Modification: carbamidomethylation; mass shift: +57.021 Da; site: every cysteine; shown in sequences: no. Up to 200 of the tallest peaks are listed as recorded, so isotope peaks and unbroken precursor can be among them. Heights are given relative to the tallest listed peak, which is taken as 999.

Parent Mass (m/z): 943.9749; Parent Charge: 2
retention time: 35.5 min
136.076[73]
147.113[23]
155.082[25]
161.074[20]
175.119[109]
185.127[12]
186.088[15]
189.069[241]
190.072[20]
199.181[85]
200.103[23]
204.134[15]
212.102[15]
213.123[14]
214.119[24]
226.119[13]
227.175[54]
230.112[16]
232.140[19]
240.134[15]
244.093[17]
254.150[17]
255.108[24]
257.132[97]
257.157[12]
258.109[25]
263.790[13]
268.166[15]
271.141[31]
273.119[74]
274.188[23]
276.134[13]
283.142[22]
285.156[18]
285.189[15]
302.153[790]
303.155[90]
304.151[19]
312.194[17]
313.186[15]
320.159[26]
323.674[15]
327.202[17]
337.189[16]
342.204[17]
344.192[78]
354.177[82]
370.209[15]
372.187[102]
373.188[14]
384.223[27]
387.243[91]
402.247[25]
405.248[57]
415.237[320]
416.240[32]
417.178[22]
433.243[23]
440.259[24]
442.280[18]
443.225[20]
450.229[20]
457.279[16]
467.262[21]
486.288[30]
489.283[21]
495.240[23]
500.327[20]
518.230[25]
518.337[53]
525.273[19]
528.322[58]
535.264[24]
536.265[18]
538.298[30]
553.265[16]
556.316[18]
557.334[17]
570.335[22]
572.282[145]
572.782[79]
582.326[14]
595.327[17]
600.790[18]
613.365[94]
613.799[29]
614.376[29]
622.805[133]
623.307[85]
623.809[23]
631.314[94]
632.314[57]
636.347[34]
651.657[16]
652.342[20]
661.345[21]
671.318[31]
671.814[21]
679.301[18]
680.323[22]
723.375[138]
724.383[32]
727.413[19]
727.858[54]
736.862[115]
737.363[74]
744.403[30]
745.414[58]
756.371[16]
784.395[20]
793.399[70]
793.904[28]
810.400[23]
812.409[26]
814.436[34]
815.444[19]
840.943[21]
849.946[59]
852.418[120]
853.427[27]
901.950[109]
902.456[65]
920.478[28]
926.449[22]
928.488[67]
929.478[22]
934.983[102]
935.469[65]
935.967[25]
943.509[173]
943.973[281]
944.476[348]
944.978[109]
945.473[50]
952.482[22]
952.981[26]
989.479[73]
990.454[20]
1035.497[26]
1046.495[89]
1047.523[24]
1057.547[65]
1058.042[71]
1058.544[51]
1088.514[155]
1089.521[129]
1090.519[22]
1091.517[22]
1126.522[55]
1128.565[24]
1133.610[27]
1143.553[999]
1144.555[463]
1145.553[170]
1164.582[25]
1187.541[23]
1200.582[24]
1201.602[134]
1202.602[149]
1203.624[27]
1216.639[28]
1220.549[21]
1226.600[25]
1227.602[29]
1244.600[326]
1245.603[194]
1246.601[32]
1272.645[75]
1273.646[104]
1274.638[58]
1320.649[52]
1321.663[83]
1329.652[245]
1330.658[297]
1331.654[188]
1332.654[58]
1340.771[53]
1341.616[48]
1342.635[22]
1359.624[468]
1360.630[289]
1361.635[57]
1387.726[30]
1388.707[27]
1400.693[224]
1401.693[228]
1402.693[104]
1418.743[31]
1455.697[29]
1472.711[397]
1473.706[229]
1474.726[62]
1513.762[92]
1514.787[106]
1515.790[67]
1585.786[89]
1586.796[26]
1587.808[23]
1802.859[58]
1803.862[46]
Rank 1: GMLIIDTPGHESFSNLR (99%)
Matched intensity: 58%
Order not shown by the fragments: G1-M2, N15-L16
Assignments:
- y_1, 175.12
- y_3, 402.25
- y_4, 489.28
- y_5, 636.35
- y_6, 723.38
- y_7, 852.42
- y_8, 989.48
- y_8(2+), 495.24
- y_9, 1046.50
- y_10, 1143.55
- y_10(2+), 572.28
- y_11, 1244.60
- y_11(2+), 622.81
- y_12, 1359.62
- y_12(2+), 680.32
- y_13, 1472.71
- y_13(2+), 736.86
- y_14, 1585.79
- y_14(2+), 793.40
- y_15(2+), 849.95
- b_2, 189.07
- b_3, 302.15
- b_4, 415.24
- b_5, 528.32
- b_7, 744.40
- b_11, 1164.58
- y_10-NH3, 1126.52
- y_11-H2O, 1226.60
- y_11-H2O(2+), 613.80
- y_12-H2O, 1341.62
- y_12-H2O(2+), 671.32
- y_13-NH3, 1455.70
- y_13-H2O(2+), 727.86
- y_14-H2O(2+), 784.40
- y_15-H2O(2+), 840.94
- a_2, 161.07
- a_4, 387.24
- a_5, 500.33
- parent-H2O(2+), 934.98
- parent-NH3(2+), 935.47
- parent(2+), 943.97
- int PG, 155.08
- int LI-CO, 199.18
- int LI, 227.18
- int IID, 342.20
- b_2+i, 190.07
- b_3+i, 303.16
- b_4+i, 416.24
- y_10(2+)+i, 572.78
- y_11(2+)+i, 623.31
- y_11(2+)+2i, 623.81
- y_12-H2O(2+)+i, 671.81
- y_6+i, 724.38
- y_13(2+)+i, 737.36
- y_14(2+)+i, 793.90
- y_7+i, 853.43
- parent-NH3(2+)+i, 935.97
- parent(2+)+i, 944.48
- parent(2+)+2i, 944.98
- parent(2+)+3i, 945.47
- y_10+i, 1144.56
- y_10+2i, 1145.55
- y_11-H2O+i, 1227.60
- y_11+i, 1245.60
- y_11+2i, 1246.60
- y_12+i, 1360.63
- y_12+2i, 1361.64
- y_13+i, 1473.71
- y_14+i, 1586.80
- y_14+2i, 1587.81

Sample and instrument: The biological material was derived from Homo sapiens. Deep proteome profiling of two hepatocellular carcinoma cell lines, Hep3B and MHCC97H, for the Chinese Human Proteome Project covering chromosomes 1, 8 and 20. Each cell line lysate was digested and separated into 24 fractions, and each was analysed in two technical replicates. For these spectra the fragmentation method was HCD.